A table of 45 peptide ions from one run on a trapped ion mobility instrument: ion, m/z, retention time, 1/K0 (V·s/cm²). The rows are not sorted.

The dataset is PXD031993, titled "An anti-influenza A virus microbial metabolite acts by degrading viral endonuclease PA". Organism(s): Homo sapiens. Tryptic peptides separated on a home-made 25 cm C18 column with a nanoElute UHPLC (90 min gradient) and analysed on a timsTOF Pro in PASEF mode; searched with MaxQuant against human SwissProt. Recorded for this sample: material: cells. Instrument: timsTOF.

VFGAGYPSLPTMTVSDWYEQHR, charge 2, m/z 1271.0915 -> 1/K0 1.322, RT 76.4 min
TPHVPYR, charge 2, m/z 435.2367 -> 1/K0 0.830, RT 11.6 min
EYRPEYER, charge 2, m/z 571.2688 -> 1/K0 0.898, RT 10.4 min
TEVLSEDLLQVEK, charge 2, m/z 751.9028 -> 1/K0 1.044, RT 58.3 min
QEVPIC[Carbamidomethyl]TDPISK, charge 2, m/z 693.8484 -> 1/K0 0.981, RT 38.1 min
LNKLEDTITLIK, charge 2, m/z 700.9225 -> 1/K0 1.031, RT 50.7 min
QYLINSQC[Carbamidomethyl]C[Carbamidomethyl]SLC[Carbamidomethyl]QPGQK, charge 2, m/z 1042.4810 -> 1/K0 1.178, RT 37.3 min
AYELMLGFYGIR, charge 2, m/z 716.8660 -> 1/K0 0.989, RT 81.3 min
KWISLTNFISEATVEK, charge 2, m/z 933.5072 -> 1/K0 1.157, RT 74.9 min
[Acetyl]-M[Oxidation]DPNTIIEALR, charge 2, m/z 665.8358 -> 1/K0 0.955, RT 74.2 min
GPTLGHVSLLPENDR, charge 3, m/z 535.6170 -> 1/K0 0.815, RT 44.6 min
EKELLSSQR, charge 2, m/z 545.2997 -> 1/K0 0.895, RT 9.8 min
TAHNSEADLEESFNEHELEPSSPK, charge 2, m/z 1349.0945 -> 1/K0 1.324, RT 39.1 min
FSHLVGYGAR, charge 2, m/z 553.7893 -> 1/K0 0.902, RT 22.1 min
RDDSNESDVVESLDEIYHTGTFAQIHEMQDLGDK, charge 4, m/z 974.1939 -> 1/K0 1.094, RT 77.1 min
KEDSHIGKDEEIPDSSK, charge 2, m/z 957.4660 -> 1/K0 1.109, RT 8.9 min
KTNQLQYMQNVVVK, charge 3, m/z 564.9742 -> 1/K0 0.816, RT 37.8 min
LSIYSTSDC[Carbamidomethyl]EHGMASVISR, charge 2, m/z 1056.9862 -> 1/K0 1.274, RT 47.3 min
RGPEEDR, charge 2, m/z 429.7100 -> 1/K0 0.765, RT 3.4 min
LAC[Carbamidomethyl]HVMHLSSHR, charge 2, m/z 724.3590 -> 1/K0 1.029, RT 9.2 min
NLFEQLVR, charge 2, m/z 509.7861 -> 1/K0 0.862, RT 62.0 min
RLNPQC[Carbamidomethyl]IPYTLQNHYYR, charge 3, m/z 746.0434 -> 1/K0 0.960, RT 42.8 min
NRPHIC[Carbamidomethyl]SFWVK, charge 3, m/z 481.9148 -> 1/K0 0.849, RT 33.1 min
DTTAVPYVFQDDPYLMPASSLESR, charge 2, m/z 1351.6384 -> 1/K0 1.304, RT 82.8 min
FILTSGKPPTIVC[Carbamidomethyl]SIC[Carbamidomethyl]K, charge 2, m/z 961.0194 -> 1/K0 1.184, RT 56.2 min
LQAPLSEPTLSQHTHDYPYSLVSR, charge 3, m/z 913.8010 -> 1/K0 1.018, RT 53.3 min
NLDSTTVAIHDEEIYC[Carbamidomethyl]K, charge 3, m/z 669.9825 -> 1/K0 0.897, RT 39.8 min
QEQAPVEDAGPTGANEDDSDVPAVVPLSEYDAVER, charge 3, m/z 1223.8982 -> 1/K0 1.121, RT 67.6 min
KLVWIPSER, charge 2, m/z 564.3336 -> 1/K0 0.925, RT 40.2 min
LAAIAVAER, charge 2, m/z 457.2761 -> 1/K0 0.816, RT 30.0 min
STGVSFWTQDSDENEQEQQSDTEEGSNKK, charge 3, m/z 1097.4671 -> 1/K0 1.044, RT 37.1 min
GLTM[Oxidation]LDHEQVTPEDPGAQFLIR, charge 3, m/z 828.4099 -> 1/K0 0.935, RT 61.7 min
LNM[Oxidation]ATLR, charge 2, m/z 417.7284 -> 1/K0 0.757, RT 12.9 min
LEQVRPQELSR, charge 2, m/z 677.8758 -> 1/K0 0.986, RT 19.6 min
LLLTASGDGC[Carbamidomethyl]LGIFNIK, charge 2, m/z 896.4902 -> 1/K0 1.141, RT 81.5 min
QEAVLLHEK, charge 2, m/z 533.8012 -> 1/K0 0.888, RT 15.3 min
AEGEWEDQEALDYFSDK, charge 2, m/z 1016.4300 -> 1/K0 1.167, RT 63.8 min
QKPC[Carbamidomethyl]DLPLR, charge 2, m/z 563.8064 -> 1/K0 0.889, RT 18.9 min
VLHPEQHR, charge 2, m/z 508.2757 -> 1/K0 0.872, RT 6.6 min
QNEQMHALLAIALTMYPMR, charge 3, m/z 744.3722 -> 1/K0 0.888, RT 87.0 min
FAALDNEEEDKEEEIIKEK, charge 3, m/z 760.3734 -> 1/K0 1.017, RT 38.0 min
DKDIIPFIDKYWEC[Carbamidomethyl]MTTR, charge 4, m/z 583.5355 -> 1/K0 0.844, RT 80.9 min
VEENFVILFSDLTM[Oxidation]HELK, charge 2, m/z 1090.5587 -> 1/K0 1.294, RT 87.4 min
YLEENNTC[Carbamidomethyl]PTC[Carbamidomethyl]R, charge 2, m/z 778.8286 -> 1/K0 1.007, RT 15.3 min
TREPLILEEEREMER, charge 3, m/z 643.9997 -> 1/K0 0.933, RT 37.8 min